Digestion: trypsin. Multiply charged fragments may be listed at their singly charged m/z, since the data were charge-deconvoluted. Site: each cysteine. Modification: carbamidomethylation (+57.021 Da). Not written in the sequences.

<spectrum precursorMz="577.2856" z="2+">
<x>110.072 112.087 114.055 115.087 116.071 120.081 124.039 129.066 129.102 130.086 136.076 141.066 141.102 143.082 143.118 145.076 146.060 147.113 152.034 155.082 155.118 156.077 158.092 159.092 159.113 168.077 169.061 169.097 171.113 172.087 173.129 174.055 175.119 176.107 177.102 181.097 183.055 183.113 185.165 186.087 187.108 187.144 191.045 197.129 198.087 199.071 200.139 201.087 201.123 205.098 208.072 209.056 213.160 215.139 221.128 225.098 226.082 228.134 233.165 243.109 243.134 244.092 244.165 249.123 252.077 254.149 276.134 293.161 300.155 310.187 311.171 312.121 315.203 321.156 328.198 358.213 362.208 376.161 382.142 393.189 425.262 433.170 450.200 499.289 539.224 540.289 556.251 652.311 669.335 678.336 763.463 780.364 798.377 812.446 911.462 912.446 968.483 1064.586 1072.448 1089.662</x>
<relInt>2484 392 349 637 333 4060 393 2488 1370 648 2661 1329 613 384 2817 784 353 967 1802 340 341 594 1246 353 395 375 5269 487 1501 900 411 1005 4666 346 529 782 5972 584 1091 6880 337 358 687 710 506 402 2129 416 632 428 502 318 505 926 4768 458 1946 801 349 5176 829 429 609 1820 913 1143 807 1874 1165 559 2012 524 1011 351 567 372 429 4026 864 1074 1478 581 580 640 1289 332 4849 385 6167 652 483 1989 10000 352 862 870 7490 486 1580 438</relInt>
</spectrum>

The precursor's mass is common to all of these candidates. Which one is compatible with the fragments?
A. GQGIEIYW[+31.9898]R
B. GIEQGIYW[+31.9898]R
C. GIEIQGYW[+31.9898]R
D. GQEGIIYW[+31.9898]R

The answer is GQGIEIYW[+31.9898]R, option A. b and y ions matched to peaks: 9 for A, 6 for B, 5 for C and 6 for D.

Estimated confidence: 90%
Ions assigned: y1 at 175.12; y2 at 393.19; y3 at 556.25; y4 at 669.34; y5 at 798.38; y6 at 911.46; y7 at 968.48; b2 at 186.09; b3 at 243.11; y2-NH3 at 376.16; y3-NH3 at 539.22; y4-NH3 at 652.31; y5-H2O at 780.36; b2-H2O at 168.08; b2-NH3 at 169.06; b3-H2O at 225.10; b3-NH3 at 226.08; a2 at 158.09; internal-GI-CO at 143.12; internal-GI at 171.11; internal-IE-CO at 215.14; internal-IE at 243.13; internal-GIE at 300.16; internal-YW[+31.9898] at 382.14; imm(R-NH3) at 112.09; imm(Y) at 136.08; imm(W) at 159.09